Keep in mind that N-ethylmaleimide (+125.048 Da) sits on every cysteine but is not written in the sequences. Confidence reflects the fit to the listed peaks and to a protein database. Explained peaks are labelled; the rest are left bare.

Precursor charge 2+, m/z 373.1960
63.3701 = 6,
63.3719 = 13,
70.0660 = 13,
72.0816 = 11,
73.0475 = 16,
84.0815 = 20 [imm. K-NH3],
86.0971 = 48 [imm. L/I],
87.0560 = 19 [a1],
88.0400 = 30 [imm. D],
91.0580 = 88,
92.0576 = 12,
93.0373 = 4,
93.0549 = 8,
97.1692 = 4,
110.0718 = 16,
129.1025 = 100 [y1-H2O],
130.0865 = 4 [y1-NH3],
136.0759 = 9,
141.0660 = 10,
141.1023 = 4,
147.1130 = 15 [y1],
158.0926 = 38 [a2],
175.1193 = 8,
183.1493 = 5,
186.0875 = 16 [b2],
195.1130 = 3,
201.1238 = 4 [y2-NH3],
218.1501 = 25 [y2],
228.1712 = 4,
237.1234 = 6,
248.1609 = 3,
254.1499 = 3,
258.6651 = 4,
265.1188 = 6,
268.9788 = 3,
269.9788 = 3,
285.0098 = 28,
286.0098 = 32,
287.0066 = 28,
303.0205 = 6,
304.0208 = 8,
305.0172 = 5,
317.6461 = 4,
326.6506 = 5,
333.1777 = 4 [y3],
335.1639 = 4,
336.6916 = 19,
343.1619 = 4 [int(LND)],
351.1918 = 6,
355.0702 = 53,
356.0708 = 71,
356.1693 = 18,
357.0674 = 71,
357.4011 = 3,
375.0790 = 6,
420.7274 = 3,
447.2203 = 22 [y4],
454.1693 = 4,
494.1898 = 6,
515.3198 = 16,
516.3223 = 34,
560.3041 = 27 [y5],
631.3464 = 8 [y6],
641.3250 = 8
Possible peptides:
* NALNDAK [0.99]
Formula: C30H52N10O12 | Protein: Fiery mountain, isoform D (fmt, M9PEH8) | Observed mass: 744.377 Da | Order not fixed by the main ion series: none

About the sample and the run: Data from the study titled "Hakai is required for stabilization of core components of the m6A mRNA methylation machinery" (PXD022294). The sample was obtained from Drosophila melanogaster. Conditions of this sample: strain: S2R+; material: cells; genotype: control knockdown (lacZ dsRNA). Proteolysis was carried out with trypsin. Spectra were acquired by HCD fragmentation; the instrument was Q Exactive Plus.